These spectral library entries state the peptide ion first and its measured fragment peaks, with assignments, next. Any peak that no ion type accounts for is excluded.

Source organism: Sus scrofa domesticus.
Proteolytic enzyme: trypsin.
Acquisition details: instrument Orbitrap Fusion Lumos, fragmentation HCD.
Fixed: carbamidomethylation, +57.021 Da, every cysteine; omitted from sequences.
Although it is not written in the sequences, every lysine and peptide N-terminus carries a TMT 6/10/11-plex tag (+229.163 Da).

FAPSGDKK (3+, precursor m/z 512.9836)
1089.665 <8> y6 / 804.408 <13> b6 / 580.854 <16> y7^2 / 448.276 <25> b2 /
420.280 <6> a2 / 377.238 <28> b1 / 376.276 <38> y1 / 367.270 <26> y2^2 /
349.244 <15> a1 / 230.170 <100> cleaved tag / 120.081 <4> immonium F
Est. probability: 98%

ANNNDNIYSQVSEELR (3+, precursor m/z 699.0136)
1110.540 <25> y9 / 985.490 <8> b7 / 957.497 <6> a7 / 947.477 <25> y8 /
872.405 <49> b6 / 860.447 <7> y7 / 855.379 <9> b6-17 / 758.363 <43> b5 /
732.388 <16> y6 / 643.336 <10> b4 / 633.320 <22> y5 / 546.288 <6> y4 /
529.293 <14> b3 / 415.251 <13> b2 / 397.242 <13> b2-18 / 346.124 <6> internal SEE /
301.207 <13> b1 / 288.203 <19> y2 / 273.212 <6> a1 / 271.176 <7> y2-17 /
230.170 <100> cleaved tag / 217.082 <9> internal SE / 216.098 <10> internal SQ / 175.119 <42> y1 /
158.092 <12> y1-17 / 136.076 <29> immonium Y
Est. probability: 99%